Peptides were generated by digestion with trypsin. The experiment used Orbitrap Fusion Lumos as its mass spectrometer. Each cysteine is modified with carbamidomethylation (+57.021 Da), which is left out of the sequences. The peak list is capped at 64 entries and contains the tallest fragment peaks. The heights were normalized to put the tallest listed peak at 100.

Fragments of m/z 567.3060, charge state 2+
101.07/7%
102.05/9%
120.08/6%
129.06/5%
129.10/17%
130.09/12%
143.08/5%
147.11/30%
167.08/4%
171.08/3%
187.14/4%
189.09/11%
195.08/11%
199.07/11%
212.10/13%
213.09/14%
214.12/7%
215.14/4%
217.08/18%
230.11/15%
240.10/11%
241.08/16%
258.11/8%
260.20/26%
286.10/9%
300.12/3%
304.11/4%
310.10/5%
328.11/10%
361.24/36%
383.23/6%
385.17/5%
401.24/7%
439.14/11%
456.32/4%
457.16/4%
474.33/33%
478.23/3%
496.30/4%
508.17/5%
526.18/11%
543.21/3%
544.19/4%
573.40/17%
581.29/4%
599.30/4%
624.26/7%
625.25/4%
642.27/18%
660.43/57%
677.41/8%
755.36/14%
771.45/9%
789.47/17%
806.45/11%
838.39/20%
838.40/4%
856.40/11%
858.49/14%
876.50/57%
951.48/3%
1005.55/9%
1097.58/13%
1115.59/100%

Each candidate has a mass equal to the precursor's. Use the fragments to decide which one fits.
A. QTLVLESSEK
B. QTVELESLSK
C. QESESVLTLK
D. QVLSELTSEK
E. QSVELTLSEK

The answer is QESESVLTLK, option C.

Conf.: 99%
Matched peaks:
a1+	101.07
immonium E	102.05
y1-H2O+	129.10
y1-NH3+	130.09
y1+	147.11
int LT-CO	187.14
int ES-CO	189.09
int ES-H2O	199.07
int LT	215.14
int ES	217.08
a2+	230.11
b2-H2O+	240.10
b2-NH3+	241.08
b2+	258.11
y2+	260.20
int SES-H2O	286.10
int SES	304.11
b3-NH3+	328.11
y3+	361.24
int SVLT	401.24
y4-H2O+	456.32
b4-NH3+	457.16
y4+	474.33
b5-H2O+	543.21
b5-NH3+	544.19
y5+	573.40
b6-H2O+	642.27
y6+	660.43
b7-H2O+	755.36
y7-H2O+	771.45
y7+	789.47
b8-H2O+	856.40
y8-H2O+	858.49
y8+	876.50
y9+	1005.55